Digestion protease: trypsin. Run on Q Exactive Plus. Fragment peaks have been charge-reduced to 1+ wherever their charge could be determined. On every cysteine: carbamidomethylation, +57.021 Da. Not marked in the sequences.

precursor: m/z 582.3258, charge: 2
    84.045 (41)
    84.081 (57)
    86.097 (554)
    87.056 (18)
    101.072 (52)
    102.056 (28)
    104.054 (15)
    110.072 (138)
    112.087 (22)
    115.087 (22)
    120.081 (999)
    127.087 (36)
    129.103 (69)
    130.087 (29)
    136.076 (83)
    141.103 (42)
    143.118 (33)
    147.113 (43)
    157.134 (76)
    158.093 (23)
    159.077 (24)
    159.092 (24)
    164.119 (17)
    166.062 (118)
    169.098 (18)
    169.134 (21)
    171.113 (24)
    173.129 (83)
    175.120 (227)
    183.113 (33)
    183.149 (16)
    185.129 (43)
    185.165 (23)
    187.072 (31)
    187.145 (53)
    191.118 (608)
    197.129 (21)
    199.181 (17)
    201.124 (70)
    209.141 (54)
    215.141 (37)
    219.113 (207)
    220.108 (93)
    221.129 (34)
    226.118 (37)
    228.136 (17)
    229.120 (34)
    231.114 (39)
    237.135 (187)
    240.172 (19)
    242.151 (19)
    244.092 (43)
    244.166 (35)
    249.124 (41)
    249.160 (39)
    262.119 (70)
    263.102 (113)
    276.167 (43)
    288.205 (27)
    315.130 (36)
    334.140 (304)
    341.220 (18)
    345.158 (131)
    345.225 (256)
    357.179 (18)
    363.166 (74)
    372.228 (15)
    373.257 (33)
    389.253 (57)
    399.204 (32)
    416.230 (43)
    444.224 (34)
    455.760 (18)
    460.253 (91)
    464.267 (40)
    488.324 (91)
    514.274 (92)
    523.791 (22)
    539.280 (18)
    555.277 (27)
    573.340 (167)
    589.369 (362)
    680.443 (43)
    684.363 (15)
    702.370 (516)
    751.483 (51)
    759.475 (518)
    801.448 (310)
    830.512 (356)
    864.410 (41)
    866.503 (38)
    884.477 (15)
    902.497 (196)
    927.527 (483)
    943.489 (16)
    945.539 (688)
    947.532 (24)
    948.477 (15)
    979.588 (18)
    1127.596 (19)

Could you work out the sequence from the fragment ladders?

The precursor has m/z 582.3258 and charge 2+, which gives a neutral mass of 1162.637 Da.

Reading from the C-terminal end, the y series starts at water plus a proton (19.018):
y1 175.120: +156.102 = R
y2 276.167: +101.047 = T
y3 389.253: +113.086 = L/I
y4 488.324: +99.071 = V
y5 589.369: +101.045 = T
y7 759.475: +170.106 = possibly A + V, or G + L/I
y8 830.512: +71.037 = A
y9 945.539: +115.027 = D
MH+ exceeds the last y ion by 218.11, corresponding to possibly A + F

With a proton (1.007) as the starting point, the b ladder from the N-terminus reads:
b2 219.113: +218.106 = possibly A + F
b3 334.140: +115.027 = D

These steps get as far as [gap 218.106]DA[gap 170.106]TVLTR, leaving the gaps open. L is written for L/I.

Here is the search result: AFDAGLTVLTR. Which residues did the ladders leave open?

218.106: AF, 218.106 by calculation
170.106: GL, 170.106 by calculation
Whole peptide: calculated 1162.635 Da, measured 1162.637.

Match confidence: 99%
Fragment ions: 175.12 -> y1, 276.17 -> y2, 389.25 -> y3, 488.32 -> y4, 589.37 -> y5, 759.48 -> y7, 830.51 -> y8, 945.54 -> y9, 219.11 -> b2, 334.14 -> b3, 158.09 -> y1-NH3, 372.23 -> y3-NH3, 927.53 -> y9-H2O, 464.27 -> y9-H2O²⁺, 191.12 -> a2, 143.12 -> int. GL-CO, 159.08 -> int. DA-CO, 171.11 -> int. GL, 173.13 -> int. TV-CO, 183.11 -> int. TV-H2O, 187.07 -> int. DA, 187.15 -> int. LT-CO, 197.13 -> int. LT-H2O, 201.12 -> int. TV, 215.14 -> int. LT, 242.15 -> int. AGL, 244.09 -> int. DAG, 263.10 -> int. FD, 357.18 -> int. DAGL, 86.10 -> immonium L/I, 112.09 -> immonium R-NH3, 120.08 -> immonium F